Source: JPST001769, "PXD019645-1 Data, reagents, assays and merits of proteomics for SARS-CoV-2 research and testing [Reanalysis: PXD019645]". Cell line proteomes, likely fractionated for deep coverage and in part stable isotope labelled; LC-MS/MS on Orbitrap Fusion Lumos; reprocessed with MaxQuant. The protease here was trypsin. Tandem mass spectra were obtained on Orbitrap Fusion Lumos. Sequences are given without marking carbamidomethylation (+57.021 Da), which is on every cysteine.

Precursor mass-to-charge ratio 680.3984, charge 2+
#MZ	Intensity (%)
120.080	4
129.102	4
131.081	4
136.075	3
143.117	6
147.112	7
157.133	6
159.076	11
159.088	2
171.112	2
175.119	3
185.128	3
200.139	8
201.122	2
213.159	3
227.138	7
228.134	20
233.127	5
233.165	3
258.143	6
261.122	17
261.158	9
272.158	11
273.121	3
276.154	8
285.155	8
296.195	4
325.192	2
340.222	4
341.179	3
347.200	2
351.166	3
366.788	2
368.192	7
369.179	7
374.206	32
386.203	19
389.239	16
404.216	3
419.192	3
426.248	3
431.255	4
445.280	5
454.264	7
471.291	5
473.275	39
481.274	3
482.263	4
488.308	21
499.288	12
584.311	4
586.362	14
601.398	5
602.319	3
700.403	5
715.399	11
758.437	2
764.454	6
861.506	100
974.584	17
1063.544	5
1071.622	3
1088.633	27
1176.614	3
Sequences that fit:
1. TGINLPYIVIEK [confident, 99%]
Error: +1.0 ppm
Intensity explained: 81%
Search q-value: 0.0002
Measured neutral mass: 1358.782 Da
Order not shown by the fragments: T1-G2
Annotation: [(147.112, "y1"), (276.154, "y2"), (389.239, "y3"), (488.308, "y4"), (601.398, "y5"), (764.454, "y6"), (861.506, "y7"), (431.255, "y7^2+"), (974.584, "y8"), (1088.633, "y9"), (159.076, "b2"), (272.158, "b3"), (386.203, "b4"), (499.288, "b5"), (129.102, "y1-H2O"), (258.143, "y2-H2O"), (368.192, "b4-H2O"), (369.179, "b4-NH3"), (481.274, "b5-H2O"), (482.263, "b5-NH3"), (131.081, "a2"), (471.291, "a5"), (143.117, "int(GI-CO)"), (171.112, "int(GI)"), (200.139, "int(IN-CO)"), (213.159, "int(IV)"), (228.134, "int(IN)"), (233.127, "int(PY-CO)"), (261.122, "int(PY)"), (285.155, "int(GIN)"), (374.206, "int(LPY)"), (473.275, "int(PYIV)"), (586.362, "int(PYIVI)"), (715.399, "int(PYIVIE)"), (136.075, "immonium Y")]